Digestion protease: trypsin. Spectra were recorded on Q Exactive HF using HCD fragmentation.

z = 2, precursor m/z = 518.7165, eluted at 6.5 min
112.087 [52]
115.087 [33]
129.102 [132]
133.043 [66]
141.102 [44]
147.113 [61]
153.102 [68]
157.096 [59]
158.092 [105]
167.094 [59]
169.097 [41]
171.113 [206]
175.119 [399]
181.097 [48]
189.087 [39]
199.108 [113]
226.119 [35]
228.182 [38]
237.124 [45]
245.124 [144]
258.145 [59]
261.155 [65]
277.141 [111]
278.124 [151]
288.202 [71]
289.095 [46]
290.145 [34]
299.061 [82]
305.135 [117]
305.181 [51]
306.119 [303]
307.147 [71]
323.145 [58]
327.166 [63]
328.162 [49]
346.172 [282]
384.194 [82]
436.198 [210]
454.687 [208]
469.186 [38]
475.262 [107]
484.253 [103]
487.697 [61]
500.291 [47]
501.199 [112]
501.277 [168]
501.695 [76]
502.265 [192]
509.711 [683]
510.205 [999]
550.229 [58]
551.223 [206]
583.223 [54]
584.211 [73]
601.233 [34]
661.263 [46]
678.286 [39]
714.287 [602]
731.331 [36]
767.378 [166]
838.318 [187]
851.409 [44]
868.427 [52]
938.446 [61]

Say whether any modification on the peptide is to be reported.
Yes, as follows: carbamidomethylation on H2 and carbamidomethylation on C5.

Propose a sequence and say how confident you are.
QH(+57.02)YDC(+57.02)TR
Certainty: very likely, 90%

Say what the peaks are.
immonium R-NH3 112.087 | immonium C(cam) 133.043 | y1-NH3+ 158.092 | y1+ 175.119 | b2-H2O+ 305.135 | b2-NH3+ 306.119 | b2+ 323.145 | y3+ 436.198 | y6++ 454.687 | b3-NH3+ 469.186 | p-H2O++ 509.711 | p-NH3++ 510.205 | y4+ 551.223 | b4-H2O+ 583.223 | b4-NH3+ 584.211 | b4+ 601.233 | y5+ 714.287

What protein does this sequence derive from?
Fibronectin type-II domain-containing protein (LOC100070087, A0A3Q2HNU3), residues 54 to 60.